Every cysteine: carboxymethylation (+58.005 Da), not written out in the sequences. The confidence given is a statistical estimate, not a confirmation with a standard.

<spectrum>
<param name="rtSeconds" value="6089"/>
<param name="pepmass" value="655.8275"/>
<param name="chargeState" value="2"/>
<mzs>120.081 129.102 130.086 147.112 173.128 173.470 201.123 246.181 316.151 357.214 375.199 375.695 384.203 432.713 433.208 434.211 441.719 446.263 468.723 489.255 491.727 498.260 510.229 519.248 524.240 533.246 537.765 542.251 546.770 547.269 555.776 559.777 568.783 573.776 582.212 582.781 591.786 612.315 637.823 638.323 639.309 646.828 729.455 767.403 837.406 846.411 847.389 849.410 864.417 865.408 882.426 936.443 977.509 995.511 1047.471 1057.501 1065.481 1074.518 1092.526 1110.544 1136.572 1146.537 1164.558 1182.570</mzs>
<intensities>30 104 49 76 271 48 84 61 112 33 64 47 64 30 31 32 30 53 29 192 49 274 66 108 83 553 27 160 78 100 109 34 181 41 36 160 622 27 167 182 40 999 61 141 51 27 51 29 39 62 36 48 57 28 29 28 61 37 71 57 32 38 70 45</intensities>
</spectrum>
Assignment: SLDLDGIIAEVK plus a calcium ion in place of two protons (+37.947 Da), site not determined
Est. probability: 90%
Alternative assignments: none
Ion assignments: 147.112: y1, 246.181: y2, 446.263: y4, 729.455: y7, 882.426: y8, 441.719: y8^2+, 995.511: y9, 498.260: y9^2+, 1110.544: y10, 555.776: y10^2+, 612.315: y11^2+, 201.123: b2, 316.151: b3, 582.212: b5, 865.408: b8, 936.443: b9, 1065.481: b10, 1164.558: b11, 129.102: y1-18, 130.086: y1-17, 357.214: y3-18, 864.417: y8-18, 432.713: y8-18^2+, 433.208: y8-17^2+, 977.509: y9-18, 489.255: y9-18^2+, 1092.526: y10-18, 546.770: y10-18^2+, 847.389: b8-18, 1047.471: b10-18, 1146.537: b11-18, 173.128: a2, 837.406: a8, 646.828: prec-18^2+, 547.269: y10-18^2+ isotope

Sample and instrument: Organism of origin: Sus scrofa. The sample: material: vocal fold; treatment: decellularized. Digestion was done with trypsin. Acquisition was done on Orbitrap Fusion.